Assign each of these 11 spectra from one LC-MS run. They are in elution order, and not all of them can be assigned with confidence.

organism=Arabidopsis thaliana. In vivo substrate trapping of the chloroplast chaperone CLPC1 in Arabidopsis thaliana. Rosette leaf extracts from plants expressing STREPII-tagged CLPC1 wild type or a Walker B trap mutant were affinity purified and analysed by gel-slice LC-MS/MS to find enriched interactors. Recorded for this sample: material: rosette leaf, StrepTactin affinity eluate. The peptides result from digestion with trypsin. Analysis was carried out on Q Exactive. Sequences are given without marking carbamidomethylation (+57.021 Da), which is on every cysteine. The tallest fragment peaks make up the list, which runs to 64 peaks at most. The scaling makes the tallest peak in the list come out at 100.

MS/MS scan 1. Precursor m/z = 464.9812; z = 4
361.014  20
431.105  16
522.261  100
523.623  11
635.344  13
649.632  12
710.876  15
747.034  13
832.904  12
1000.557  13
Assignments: 522.261 y4 | 635.344 y5 | 710.876 y12^2 | 832.904 b15-18^2
Likeliest peptide: SDSFEEKDGVKLPSYR
Chance of being right: 60%

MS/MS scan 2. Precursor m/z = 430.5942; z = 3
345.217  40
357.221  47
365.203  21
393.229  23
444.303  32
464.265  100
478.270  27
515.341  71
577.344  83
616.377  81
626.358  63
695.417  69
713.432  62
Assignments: 357.221 y7^2 | 393.229 b4 | 464.265 b5 | 577.344 b6 | 616.377 y6 | 695.417 y7-18 | 713.432 y7
Likeliest peptide: VHGVAIPTAVGIR
Chance of being right: 90%
Formula: C58H100N18O15
Precursor error: -0.6 ppm
Bonds covered: 4 of 12

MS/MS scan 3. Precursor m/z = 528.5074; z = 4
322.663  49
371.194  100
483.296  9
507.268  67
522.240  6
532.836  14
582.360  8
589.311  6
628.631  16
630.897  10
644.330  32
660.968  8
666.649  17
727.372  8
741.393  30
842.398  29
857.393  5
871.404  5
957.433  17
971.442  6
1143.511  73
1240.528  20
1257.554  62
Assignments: 322.663 y5^2 | 371.194 y6^2 | 507.268 y4 | 628.631 y16^3 | 644.330 y5 | 666.649 y17^3 | 741.393 y6 | 871.404 b7 | 971.442 y8
Likeliest peptide: LNWDDRAVVADDPHFQGR
Chance of being right: 90%
Formula: C92H135N29O29
Precursor error: +1.2 ppm
Bonds covered: 7 of 17

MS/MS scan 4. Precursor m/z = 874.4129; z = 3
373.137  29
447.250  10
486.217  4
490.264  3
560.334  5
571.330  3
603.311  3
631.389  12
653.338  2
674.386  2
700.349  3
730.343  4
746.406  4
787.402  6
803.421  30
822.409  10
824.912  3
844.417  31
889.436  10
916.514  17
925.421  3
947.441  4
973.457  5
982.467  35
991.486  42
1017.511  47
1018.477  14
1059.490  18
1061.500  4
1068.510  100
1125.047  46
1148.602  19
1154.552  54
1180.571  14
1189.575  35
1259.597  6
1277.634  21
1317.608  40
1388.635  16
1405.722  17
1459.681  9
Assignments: 373.137 b3 | 447.250 y4 | 486.217 b4 | 560.334 y5 | 631.389 y6 | 746.406 y7 | 803.421 y8 | 824.912 y15^2 | 889.436 y16^2 | 916.514 y9 | 973.457 y18-18^2 | 982.467 y18^2 | 1059.490 y20-18^2 | 1068.510 y20^2 | 1125.047 y21^2 | 1148.602 y11 | 1180.571 y22-18^2 | 1189.575 y22^2 | 1277.634 y12 | 1405.722 y13
Likeliest peptide: NEEITAADENEKEMTLGDALTQAK
Chance of being right: 99%
Formula: C107H177N29O45S
Precursor error: -0.2 ppm
Bonds covered: 15 of 23

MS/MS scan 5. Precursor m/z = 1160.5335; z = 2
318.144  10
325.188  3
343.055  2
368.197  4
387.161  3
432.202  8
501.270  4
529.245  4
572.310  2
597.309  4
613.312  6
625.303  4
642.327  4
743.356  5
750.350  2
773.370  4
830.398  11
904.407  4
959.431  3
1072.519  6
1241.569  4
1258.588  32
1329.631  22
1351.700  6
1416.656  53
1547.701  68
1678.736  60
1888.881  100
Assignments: 318.144 b3 | 325.188 int. INP | 501.270 y5 | 529.245 b5 | 572.310 y6 | 625.303 b6-17 | 642.327 b6 | 743.356 y8 | 773.370 b7 | 830.398 y9 | 904.407 b8 | 959.431 y10 | 1072.519 y11 | 1241.569 y13-17 | 1258.588 y13 | 1329.631 y14 | 1416.656 y15 | 1547.701 y16 | 1678.736 y17 | 1888.881 y19
Likeliest peptide: M[Oxidation]GINPIMMSAGELESGNAGEPAK
Chance of being right: 99%
Formula: C95H158N26O35S3
Precursor error: -0.9 ppm
Bonds covered: 14 of 22

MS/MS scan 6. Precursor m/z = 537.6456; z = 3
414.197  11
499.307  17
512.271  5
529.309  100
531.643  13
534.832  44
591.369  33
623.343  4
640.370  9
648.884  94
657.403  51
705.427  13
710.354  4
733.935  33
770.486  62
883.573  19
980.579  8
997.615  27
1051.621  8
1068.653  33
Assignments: 414.197 int. DIAN | 499.307 y9^2 | 529.309 y5 | 531.643 prec-18^3 | 534.832 y10^2 | 591.369 y11^2 | 640.370 y6-17 | 648.884 y12^2 | 657.403 y6 | 705.427 y13^2 | 710.354 b8-18 | 733.935 y14^2 | 770.486 y7 | 883.573 y8 | 980.579 y9-17 | 997.615 y9 | 1051.621 y10-17 | 1068.653 y10
Likeliest peptide: GSGLDIANLLKPSLGR
Chance of being right: 99%
Formula: C70H123N21O22
Precursor error: -0.1 ppm
Bonds covered: 10 of 15

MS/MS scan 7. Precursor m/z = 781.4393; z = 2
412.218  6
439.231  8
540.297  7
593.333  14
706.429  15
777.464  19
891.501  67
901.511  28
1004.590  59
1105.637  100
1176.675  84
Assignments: 439.231 b6-18 | 706.429 y6 | 777.464 y7 | 891.501 y8 | 1004.590 y9 | 1105.637 y10 | 1176.675 y11
Likeliest peptide: IGSGAATLNAIYALAR
Chance of being right: 90%
Formula: C69H116N20O21
Precursor error: +1.1 ppm
Bonds covered: 6 of 15

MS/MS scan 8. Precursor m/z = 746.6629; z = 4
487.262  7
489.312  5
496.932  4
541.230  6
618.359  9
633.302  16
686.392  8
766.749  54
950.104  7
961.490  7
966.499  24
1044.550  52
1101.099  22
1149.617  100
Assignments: 489.312 y4 | 618.359 y5 | 686.392 b6 | 766.749 y21^3 | 961.490 y8 | 966.499 y17^2 | 1044.550 y19^2 | 1101.099 y20^2 | 1149.617 y21^2
Likeliest peptide: SPFIQIPLGVTEDRLIGSVDVEESVKR
Chance of being right: 90%
Formula: C132H219N35O43
Precursor error: +6.7 ppm
Bonds covered: 7 of 26

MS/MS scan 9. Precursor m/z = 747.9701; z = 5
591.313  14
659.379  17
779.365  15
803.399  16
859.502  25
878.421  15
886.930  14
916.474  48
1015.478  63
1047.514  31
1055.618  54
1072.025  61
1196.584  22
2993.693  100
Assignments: 591.313 b5 | 659.379 y5 | 803.399 b7 | 859.502 y7 | 916.474 b8 | 1015.478 y17^2 | 1047.514 b9 | 1055.618 y9 | 1072.025 y18^2
Likeliest peptide: YADKLPDIMLGQTFIEEYADHDDPVTVIDQKR
Chance of being right: 90%
Formula: C166H255N41O55S
Precursor error: +0.1 ppm
Bonds covered: 9 of 31

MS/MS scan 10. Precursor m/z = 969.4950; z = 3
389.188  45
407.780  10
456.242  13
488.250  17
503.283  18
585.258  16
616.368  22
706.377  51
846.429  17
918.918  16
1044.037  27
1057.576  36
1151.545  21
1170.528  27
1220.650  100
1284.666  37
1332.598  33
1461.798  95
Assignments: 456.242 int. VINE | 503.283 y4 | 616.368 y5 | 1057.576 y9 | 1220.650 y10 | 1332.598 b12 | 1461.798 y13
Likeliest peptide: GIDDGKDLPEEYLGALYDQVVINEIK
Chance of being right: 90%
Formula: C130H204N30O45
Precursor error: +1.2 ppm
Bonds covered: 6 of 25

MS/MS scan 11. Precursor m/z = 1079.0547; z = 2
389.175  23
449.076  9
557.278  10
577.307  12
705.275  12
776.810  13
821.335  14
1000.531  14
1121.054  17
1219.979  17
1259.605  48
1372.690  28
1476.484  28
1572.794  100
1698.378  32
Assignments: 577.307 y5 | 1000.531 y8 | 1259.605 y11 | 1372.690 y12 | 1572.794 y14
Likeliest peptide: TPSWISLLGSDIFYPSFAR
Chance of being right: 90%
Formula: C103H149N23O28
Precursor error: +0.3 ppm
Bonds covered: 5 of 18